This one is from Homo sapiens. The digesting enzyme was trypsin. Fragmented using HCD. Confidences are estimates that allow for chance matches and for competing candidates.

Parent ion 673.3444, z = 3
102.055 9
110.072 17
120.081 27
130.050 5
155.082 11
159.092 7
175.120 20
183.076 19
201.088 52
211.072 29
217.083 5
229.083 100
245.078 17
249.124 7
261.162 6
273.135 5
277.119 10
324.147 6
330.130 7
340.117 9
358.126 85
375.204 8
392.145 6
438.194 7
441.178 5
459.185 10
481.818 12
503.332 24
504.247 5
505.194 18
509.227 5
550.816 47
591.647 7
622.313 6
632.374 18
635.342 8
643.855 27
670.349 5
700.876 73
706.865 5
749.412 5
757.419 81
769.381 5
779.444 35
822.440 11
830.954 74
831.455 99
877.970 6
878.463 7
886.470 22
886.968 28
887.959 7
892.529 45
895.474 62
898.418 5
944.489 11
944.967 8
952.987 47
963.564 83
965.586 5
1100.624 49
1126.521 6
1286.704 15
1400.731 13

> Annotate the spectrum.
{"y1": 175.120, "y4": 503.332, "y5": 632.374, "y6": 779.444, "y7": 892.529, "y8": 963.564, "y9": 1100.624, "y9(2+)": 550.816, "y10": 1286.704, "y10(2+)": 643.855, "y11(2+)": 700.876, "y12(2+)": 757.419, "y13(2+)": 830.954, "y14(2+)": 895.474, "y15(2+)": 952.987, "b2": 229.083, "b3": 358.126, "b4": 505.194, "y10-NH3(2+)": 635.342, "y13-NH3(2+)": 822.440, "y14-H2O(2+)": 886.470, "y14-NH3(2+)": 886.968, "b2-H2O": 211.072, "b3-H2O": 340.117, "a2": 201.088, "a3": 330.130, "internal ES": 217.083, "internal DE": 245.078, "internal EF-CO": 249.124, "internal FL": 261.162, "internal EF": 277.119, "internal WH": 324.147, "internal FLN": 375.204, "internal DEF": 392.145, "internal EFLN": 504.247, "internal NWHA": 509.227, "imm. E": 102.055, "imm. H": 110.072, "imm. F": 120.081, "imm. W": 159.092, "y13(2+) M+1": 831.455}

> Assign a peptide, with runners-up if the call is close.
1. [Acetyl]-ADEFLNWHALFESIKR (0.99)

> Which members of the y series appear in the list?
y1, y4, y5, y6, y7, y8, y9, y10, y11, y12, y13, y14 and y15.